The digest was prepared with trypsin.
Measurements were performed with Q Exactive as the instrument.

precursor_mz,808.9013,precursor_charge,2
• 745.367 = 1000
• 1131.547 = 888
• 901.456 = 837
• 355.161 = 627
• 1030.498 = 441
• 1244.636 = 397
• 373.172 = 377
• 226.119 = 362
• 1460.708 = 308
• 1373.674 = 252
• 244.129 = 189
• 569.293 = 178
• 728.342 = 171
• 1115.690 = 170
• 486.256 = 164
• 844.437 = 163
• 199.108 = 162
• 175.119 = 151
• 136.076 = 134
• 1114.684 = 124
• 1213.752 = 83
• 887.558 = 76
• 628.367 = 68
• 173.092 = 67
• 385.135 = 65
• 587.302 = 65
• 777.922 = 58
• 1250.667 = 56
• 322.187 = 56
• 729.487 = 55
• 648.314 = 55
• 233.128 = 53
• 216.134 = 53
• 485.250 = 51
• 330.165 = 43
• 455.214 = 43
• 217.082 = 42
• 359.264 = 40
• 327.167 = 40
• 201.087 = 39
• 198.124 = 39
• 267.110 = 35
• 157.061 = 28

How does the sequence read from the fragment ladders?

A neutral mass of 1615.788 Da follows from the precursor at m/z 808.9013 with charge 2+.

Beginning at water plus a proton (19.018), read the y ions from the C-terminus:
y1 175.119: +156.101 = R
y2 322.187: +147.068 = F
y3 485.250: +163.063 = Y
y4 648.314: +163.064 = Y
y5 745.367: +97.053 = P
y6 844.437: +99.070 = V
y7 901.456: +57.019 = G
y8 1030.498: +129.042 = E
y9 1131.547: +101.049 = T
y10 1244.636: +113.089 = L/I
y11 1373.674: +129.038 = E
y12 1460.708: +87.034 = S
Beyond the last y ion, up to the whole peptide (MH+): 156.09 = V with the terminal +57.02

Take a proton (1.007) as the start and read the b series from the N-terminus:
b2 244.129: +243.122 = a gap (could be D + K, or R + S, in either order)
b3 373.172: +129.043 = E
b4 486.256: +113.084 = L/I
b5 587.302: +101.046 = T

(+57.02)-VSELTEGVPYYFR is the matched peptide, and its calculated mass is 1615.788 Da. The ladders do not distinguish L from I.

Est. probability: 0.90
Identified fragments:
  136.076 Imm-Y
  175.119 y1
  216.134 a2
  217.082 internal SE
  226.119 b2-H2O
  244.129 b2
  322.187 y2
  330.165 internal SEL
  355.161 b3-H2O
  373.172 b3
  485.250 y3
  486.256 b4
  569.293 b5-H2O
  587.302 b5
  648.314 y4
  728.342 y5-NH3
  745.367 y5
  844.437 y6
  901.456 y7
  1030.498 y8
  1131.547 y9
  1244.636 y10
  1373.674 y11
  1460.708 y12